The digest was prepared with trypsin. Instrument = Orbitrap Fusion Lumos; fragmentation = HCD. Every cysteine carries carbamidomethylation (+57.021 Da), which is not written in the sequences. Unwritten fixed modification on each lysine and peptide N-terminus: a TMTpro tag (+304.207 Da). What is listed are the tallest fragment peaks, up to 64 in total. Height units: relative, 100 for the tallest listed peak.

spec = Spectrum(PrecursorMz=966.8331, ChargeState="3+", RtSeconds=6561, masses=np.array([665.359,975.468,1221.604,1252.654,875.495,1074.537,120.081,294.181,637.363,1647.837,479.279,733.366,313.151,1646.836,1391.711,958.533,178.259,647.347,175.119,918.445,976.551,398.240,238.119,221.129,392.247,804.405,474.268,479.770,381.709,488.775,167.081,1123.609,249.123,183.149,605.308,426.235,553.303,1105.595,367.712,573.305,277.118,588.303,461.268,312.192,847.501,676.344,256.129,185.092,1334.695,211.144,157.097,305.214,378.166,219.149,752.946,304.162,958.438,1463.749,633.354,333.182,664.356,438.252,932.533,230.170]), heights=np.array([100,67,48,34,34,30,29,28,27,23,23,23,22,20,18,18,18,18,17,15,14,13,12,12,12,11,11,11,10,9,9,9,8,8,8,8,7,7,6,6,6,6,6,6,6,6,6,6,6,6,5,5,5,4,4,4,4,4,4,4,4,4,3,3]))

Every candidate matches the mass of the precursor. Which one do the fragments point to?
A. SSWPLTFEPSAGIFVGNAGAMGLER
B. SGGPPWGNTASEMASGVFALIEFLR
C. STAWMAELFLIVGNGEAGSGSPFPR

A - SSWPLTFEPSAGIFVGNAGAMGLER.

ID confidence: near certain, 99%
Assigned peaks: y1 175.119; y2 304.162; y4 474.268; y5 605.308; y6 676.344; y7 733.366; y8 804.405; y9 918.445; y10 975.468; y11 1074.537; y12 1221.604; y13 1334.695; y14 1391.711; y17 1646.836; b1 392.247; b2 479.279; b3 665.359; b5 875.495; b6 976.551; b7 1123.609; b8 1252.654; y10-NH3 958.438; b2-H2O 461.268; b3-H2O 647.347; b6-H2O 958.533; b7-H2O 1105.595; a3 637.363; a5 847.501; internal-VG 157.097; internal-PS-H2O 167.081; internal-PL-CO 183.149; internal-PS 185.092; internal-PL 211.144; internal-TF-CO 221.129; internal-PSA-H2O 238.119; internal-TF 249.123; internal-PSA 256.129; internal-FE 277.118; internal-PLT-H2O 294.181; internal-PLT 312.192; internal-PSAG 313.151; internal-TFE 378.166; internal-PSAGI 426.235; internal-PSAGIF 573.305; internal-PLTFE 588.303; imm. F 120.081; cleaved tag 305.214; y17 iso1 1647.837